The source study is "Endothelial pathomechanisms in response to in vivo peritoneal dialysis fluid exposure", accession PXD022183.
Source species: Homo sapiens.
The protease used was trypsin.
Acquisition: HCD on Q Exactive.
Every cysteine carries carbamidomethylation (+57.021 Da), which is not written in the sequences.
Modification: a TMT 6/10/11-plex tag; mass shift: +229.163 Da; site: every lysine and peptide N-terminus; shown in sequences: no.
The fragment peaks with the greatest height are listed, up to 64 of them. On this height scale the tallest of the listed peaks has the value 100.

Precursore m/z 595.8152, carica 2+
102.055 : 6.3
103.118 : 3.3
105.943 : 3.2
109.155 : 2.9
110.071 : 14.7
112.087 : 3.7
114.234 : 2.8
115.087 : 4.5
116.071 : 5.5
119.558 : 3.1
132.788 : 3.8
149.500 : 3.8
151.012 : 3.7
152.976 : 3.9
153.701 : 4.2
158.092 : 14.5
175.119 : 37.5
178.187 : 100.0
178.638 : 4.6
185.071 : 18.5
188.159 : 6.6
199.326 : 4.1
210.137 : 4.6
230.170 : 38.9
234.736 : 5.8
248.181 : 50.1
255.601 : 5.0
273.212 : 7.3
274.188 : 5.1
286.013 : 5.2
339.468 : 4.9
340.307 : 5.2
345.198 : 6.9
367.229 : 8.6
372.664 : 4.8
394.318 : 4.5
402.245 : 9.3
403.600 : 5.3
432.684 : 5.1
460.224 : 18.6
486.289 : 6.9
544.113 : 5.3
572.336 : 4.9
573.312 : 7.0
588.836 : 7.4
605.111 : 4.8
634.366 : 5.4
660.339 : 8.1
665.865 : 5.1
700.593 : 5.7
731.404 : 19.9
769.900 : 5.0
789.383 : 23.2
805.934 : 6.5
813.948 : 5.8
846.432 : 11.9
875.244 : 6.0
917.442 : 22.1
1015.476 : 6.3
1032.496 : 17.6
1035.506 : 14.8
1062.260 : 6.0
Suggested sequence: DDISEQVR
Match probability: 0.99
Other possibilities: none in contention
Cleavages seen: 7 of 7
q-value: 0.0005
Protein: Transmembrane protein 184C (TMEM184C, Q9NVA4)
Protein positions: 341-348
Taxon: Homo sapiens
Order taken from the database: none
Peak identities: 175.119 = y1 | 274.188 = y2 | 402.245 = y3 | 731.404 = y6 | 846.432 = y7 | 345.198 = b1 | 460.224 = b2 | 573.312 = b3 | 660.339 = b4 | 789.383 = b5 | 917.442 = b6 | 158.092 = y1-NH3 | 102.055 = imm. E | 112.087 = imm. R-NH3 | 230.170 = cleaved tag